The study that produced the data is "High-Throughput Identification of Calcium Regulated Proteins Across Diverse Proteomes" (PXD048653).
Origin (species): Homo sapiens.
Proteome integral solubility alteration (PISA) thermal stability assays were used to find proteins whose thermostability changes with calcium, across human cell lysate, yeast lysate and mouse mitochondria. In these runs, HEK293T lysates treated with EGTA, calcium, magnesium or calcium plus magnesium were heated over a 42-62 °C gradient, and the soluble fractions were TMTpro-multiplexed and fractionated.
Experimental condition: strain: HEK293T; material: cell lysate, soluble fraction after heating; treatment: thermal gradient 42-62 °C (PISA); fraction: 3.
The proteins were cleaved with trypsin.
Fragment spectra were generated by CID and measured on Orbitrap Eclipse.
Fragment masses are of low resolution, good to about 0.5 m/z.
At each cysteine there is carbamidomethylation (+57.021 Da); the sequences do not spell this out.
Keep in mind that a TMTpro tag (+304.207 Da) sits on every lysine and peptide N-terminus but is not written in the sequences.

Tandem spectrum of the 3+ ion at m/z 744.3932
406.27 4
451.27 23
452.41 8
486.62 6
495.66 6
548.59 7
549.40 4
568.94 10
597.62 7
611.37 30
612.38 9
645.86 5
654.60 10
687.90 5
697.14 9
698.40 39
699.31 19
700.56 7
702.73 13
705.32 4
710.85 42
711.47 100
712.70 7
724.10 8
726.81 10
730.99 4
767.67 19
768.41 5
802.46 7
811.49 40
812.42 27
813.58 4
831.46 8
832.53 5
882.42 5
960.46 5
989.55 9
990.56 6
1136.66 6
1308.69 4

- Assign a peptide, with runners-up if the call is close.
  YDTFSAFGNILSCK - 99%

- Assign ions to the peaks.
  y4++ at 406.27; y1 at 451.27; y1 M+1 at 452.41; y7++ at 548.59; b7++ at 568.94; y2 at 611.37; y2 M+1 at 612.38; b9++ at 654.60; y3 at 698.40; y3 M+1 at 699.31; b10++ at 710.85; b11++ at 767.67; y4 at 811.49; y4 M+1 at 812.42; b4 at 831.46; b4 M+1 at 832.53; b6 at 989.55; b6 M+1 at 990.56; b7 at 1136.66

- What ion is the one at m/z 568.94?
  The ion b7++ accounts for m/z 568.94: the first 7 residues (YDTFSAF), charge 2+.

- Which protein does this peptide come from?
  Polyadenylate-binding protein 1 (PABPC1, P11940), residues 116 to 129 (other genes whose proteins hold it: 1).

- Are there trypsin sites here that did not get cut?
  No missed cleavages.